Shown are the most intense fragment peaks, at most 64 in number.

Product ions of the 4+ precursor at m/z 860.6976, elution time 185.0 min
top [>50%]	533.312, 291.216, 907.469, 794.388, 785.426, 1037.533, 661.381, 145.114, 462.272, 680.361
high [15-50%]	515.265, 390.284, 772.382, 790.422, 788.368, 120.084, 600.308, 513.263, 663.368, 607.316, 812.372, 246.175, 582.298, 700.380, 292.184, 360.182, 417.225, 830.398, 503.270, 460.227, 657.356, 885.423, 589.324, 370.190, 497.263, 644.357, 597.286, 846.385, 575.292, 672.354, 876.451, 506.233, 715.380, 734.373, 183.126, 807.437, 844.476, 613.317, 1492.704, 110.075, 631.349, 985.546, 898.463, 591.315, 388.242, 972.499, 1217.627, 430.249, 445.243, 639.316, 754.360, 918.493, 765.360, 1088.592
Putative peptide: [iTRAQ4plex]-FGLAM[Oxidation]NLEQDNVGAVVLGEFSGLQEGDVVK[iTRAQ4plex]
Estimated confidence: fairly confident, 90%
PTMs: an iTRAQ 4-plex tag on the N-terminus, oxidation on M5 and an iTRAQ 4-plex tag on K30
Molecular formula: C146[13C]6H243N37[15N]2O49S
Bond coverage: 12 of 29
From protein: ATP synthase subunit alpha (atpA, B5ER44)
Residues: 61-90
Organism: Acidithiobacillus ferrooxidans
Neutral mass: 3438.761 Da
Stretches of unproven order: F1-L3, E8-V12, G13-S21, G22-L23, G26-V28
Peak identities: 291.22 is y1 | 390.28 is y2 | 661.38 is y5 | 790.42 is y6 | 918.49 is y7 | 1088.59 is y9 | 462.27 is b3 | 533.31 is b4 | 680.36 is b5 | 794.39 is b6 | 907.47 is b7 | 1492.70 is b12 | 644.36 is y5-NH3

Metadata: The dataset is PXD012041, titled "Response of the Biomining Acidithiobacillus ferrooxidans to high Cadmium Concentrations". Material from Acidithiobacillus ferrooxidans ATCC 53993 was analysed. The proteins were cleaved with trypsin. Analysis was carried out on TripleTOF 5600.